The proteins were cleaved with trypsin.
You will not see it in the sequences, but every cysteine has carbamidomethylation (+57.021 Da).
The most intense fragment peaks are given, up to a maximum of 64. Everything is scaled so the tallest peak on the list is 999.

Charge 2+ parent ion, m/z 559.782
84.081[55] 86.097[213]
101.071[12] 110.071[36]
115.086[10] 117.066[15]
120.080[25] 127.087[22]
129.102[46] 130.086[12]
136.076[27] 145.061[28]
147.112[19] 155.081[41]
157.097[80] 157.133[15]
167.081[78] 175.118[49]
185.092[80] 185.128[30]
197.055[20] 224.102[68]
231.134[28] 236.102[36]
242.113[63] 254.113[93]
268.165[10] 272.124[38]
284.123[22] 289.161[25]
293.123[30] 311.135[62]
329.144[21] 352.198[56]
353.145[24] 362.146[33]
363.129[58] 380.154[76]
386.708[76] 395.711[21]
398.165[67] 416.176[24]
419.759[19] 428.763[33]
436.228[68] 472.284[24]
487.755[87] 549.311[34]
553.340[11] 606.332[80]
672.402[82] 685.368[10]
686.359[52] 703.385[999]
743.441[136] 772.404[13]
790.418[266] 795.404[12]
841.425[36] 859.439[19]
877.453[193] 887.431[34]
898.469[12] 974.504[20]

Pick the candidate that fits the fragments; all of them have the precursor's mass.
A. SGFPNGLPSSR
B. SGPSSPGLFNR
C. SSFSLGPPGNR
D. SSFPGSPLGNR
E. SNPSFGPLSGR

Chosen: B (SGPSSPGLFNR). How many b and y ions does each candidate match? 4 for A, 16 for B, 2 for C, 2 for D and 2 for E.

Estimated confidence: 99%
Peak identities: 86.10 (L/I immonium); 117.07 (a2); 120.08 (F immonium); 127.09 (GP-28 internal); 145.06 (b2); 155.08 (GP internal); 157.10 (PS-28 internal); 167.08 (PS-18 internal); 175.12 (y1); 185.09 (PS internal); 224.10 (b3-18); 242.11 (b3); 254.11 (PSS-18 internal); 268.17 (PGL internal); 272.12 (PSS internal); 289.16 (y2); 311.14 (b4-18); 329.14 (b4); 352.20 (y6^2+); 386.71 (y7-18^2+); 395.71 (y7^2+); 398.17 (b5-18); 416.18 (b5); 436.23 (y3); 487.76 (y9^2+); 549.31 (y4); 606.33 (y5); 686.36 (y6-17); 703.39 (y6); 772.40 (y7-18); 790.42 (y7); 859.44 (y8-18); 877.45 (y8); 974.50 (y9)